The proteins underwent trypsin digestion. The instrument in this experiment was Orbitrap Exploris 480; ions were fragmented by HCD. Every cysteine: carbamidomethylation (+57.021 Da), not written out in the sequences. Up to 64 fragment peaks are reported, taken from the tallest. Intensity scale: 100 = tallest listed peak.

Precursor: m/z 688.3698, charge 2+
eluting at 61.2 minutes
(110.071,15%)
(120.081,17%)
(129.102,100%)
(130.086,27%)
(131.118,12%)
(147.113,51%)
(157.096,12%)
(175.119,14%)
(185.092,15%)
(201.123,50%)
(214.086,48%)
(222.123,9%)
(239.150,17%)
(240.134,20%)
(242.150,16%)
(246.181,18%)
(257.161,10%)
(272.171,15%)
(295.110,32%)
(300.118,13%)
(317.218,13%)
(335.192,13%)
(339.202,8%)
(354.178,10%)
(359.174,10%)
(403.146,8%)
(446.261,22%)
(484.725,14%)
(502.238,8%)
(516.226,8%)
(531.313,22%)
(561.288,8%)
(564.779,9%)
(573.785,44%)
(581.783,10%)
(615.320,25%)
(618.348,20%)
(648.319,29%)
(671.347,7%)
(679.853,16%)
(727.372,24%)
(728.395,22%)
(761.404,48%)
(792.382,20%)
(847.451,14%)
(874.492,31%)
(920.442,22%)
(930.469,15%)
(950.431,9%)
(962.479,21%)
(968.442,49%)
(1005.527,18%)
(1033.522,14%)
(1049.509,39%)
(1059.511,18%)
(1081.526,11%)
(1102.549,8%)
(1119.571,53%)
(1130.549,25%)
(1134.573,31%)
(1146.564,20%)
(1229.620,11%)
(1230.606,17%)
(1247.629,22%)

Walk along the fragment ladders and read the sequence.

Precursor: m/z 688.3698; charge: 2+; neutral mass: 1374.725 Da.

We read the y series from the C-terminus, starting from water plus a proton (19.018):
y1 147.113: +128.095 = K
y2 246.181: +99.068 = V
y3 317.218: +71.037 = A
y4 446.261: +129.043 = E
y5 561.288: +115.027 = D
y6 648.319: +87.031 = S
y7 761.404: +113.085 = L/I
y8 874.492: +113.088 = L/I
y9 1005.527: +131.035 = M
y10 1119.571: +114.044 = N
y11 1247.629: +128.058 = Q
Remainder from the last y ion to MH+: 128.10 = K

b series, read from the N-terminus, starting from a proton (1.007):
b2 257.161: +256.154 = a gap, perhaps K + Q
b4 502.238: +245.077 = a gap, perhaps M + N
b? 930.469: +428.231 = a gap that this step does not resolve
b? 1059.511: +129.042 = E
b? 1130.549: +71.038 = A
b? 1229.620: +99.071 = V
From the final b ion to the full peptide (MH+, water subtracted): 128.10 = K

For the matched peptide, KQNMILSDEAVK, the calculated mass is 1374.718 Da. The masses do not tell L from I, so that choice is not read from the ladders.

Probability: 90%
Matched peaks: y1-18 (129.102), y1-17 (130.086), y1 (147.113), b2-18 (239.150), b2-17 (240.134), y2 (246.181), b2 (257.161), y3 (317.218), b3-17 (354.178), NMI internal (359.174), SDEA internal (403.146), y4 (446.261), b4 (502.238), y5 (561.288), y6 (648.319), precursor-17^2+ (679.853), y7 (761.404), y8 (874.492), b8 (930.469), y9 (1005.527), b9 (1059.511), y10-17 (1102.549), y10 (1119.571), b10 (1130.549), b11 (1229.620), y11-17 (1230.606), y11 (1247.629)